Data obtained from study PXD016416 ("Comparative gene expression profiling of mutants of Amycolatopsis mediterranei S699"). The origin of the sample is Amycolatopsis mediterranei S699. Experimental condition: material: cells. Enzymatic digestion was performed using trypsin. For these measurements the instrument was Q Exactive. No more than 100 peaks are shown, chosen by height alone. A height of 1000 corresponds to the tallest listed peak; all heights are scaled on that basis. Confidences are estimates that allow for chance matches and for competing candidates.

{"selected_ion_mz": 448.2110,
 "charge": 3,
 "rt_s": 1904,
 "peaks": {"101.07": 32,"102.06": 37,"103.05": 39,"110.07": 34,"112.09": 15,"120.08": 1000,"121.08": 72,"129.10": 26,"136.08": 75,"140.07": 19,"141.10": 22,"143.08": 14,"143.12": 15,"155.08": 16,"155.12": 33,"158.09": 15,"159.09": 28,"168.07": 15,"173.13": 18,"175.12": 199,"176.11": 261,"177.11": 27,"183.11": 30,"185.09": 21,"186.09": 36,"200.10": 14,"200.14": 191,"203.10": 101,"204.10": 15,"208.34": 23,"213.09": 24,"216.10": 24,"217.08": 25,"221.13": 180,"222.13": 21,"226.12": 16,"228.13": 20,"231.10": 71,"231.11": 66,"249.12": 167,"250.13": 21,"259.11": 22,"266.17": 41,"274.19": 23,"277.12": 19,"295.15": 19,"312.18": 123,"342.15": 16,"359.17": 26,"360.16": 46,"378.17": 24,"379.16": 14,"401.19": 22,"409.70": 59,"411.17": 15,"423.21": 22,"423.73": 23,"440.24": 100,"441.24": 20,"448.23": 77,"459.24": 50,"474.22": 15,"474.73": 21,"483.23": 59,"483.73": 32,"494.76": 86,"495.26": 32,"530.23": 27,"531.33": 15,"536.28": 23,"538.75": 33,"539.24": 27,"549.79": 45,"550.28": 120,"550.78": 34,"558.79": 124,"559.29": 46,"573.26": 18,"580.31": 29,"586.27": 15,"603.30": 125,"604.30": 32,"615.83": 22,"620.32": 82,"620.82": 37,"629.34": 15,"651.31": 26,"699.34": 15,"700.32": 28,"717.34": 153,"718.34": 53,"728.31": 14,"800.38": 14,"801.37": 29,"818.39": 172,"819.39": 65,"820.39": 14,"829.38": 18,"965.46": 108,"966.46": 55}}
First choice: FTEFTNYQHR (very strong)
Modified residues: none; Molecular formula: C61H83N17O18; Monoisotopic mass: 1341.6102 Da; Precursor mass error: +0.7 ppm; Share of listed intensity explained: 64%; Bonds covered: 8 of 9; From protein: UDP-galactopyranose mutase (RAM_01135, A0A9R0NQG3); Protein positions: 91-100; Stretches of unproven order: F1-T2
Peaks accounted for: 120.08 immonium F; 175.12 y1; 221.13 a2; 818.39 y6; 249.12 b2; 717.34 y5; 603.30 y4; 312.18 y2; 965.46 y7; 203.10 TE-CO internal; 440.24 y3; 136.08 immonium Y; 121.08 immonium F M+1; 231.10 TE internal; 231.11 b2-H2O; 819.39 y6 M+1; 409.70 y6²⁺; 483.23 y7²⁺; 966.46 y7 M+1; 718.34 y5 M+1; 360.16 b3-H2O; 102.06 immonium E; 110.07 immonium H; 538.75 y8-H2O²⁺; 101.07 immonium Q; 483.73 y7²⁺ M+1; 604.30 y4 M+1; 801.37 y6-NH3; 700.32 y5-NH3; 539.24 y8-NH3²⁺; 359.17 y5²⁺; 213.09 TE-H2O internal; 216.10 TN internal; 378.17 b3; 259.11 EF-H2O internal; 401.19 y6-NH3²⁺; 423.21 y3-NH3; 222.13 a2 M+1; 250.13 b2 M+1; 441.24 y3 M+1; 277.12 EF internal; 295.15 y2-NH3; 112.09 immonium R-NH3; 204.10 TE-CO internal M+1; 158.09 y1-NH3; 586.27 y4-NH3; 820.39 y6 M+2; 800.38 y6-H2O